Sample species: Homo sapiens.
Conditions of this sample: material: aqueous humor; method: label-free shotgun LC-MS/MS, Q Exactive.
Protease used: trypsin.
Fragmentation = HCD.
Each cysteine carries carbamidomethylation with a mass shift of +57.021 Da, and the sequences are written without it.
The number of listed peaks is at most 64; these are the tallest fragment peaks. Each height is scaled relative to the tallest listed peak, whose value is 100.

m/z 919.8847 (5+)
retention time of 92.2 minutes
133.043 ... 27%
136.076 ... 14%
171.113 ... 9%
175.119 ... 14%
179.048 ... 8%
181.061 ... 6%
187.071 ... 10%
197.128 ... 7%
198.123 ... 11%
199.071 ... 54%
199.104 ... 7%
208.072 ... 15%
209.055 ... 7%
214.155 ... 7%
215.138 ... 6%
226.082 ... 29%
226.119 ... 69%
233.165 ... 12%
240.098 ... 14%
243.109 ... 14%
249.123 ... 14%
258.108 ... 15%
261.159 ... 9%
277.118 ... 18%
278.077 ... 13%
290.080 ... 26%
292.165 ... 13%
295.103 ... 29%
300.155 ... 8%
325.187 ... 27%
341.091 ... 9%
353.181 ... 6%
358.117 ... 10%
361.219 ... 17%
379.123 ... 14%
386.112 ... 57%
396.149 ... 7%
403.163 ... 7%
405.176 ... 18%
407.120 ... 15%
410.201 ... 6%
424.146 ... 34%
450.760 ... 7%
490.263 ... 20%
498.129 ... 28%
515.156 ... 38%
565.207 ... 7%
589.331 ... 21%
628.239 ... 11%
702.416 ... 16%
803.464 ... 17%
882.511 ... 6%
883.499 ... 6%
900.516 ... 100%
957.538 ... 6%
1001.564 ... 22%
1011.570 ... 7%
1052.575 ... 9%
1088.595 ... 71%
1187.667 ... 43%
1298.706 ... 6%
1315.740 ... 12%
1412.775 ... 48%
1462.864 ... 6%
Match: [Gln->pyro-Glu]-QNCELFEQLGEYKFQNALLVRYTKKVPQVSTPTLVEVSR
Probability: 0.90
Formula: C207H328N54O62S | Taxon: Homo sapiens
Marked peaks:
y1 175.119
y3 361.219
y4 490.263
y5 589.331
y6 702.416
y7 803.464
y8 900.516
y8++ 450.760
y9 1001.564
y10 1088.595
y11 1187.667
y13 1412.775
b2 226.082
b3 386.112
b4 515.156
b5 628.239
y8-H2O 882.511
y12-NH3 1298.706
b2-H2O 208.072
b2-NH3 209.055
b4-NH3 498.129
a3 358.117
internal LG 171.113
internal GE 187.071
internal VP 197.128
internal PQ-CO 198.123
internal TL 215.138
internal PQ 226.119
internal LF-CO 233.165
internal EQ-H2O 240.098
internal QN 243.109
internal FE-CO 249.123
internal EQ 258.108
internal LF 261.159
internal FE 277.118
internal CE 290.080
internal YK 292.165
internal LGE 300.155
internal VPQ 325.187
internal CEL 403.163
internal FEQ 405.176
imm C(cam) 133.043
imm Y 136.076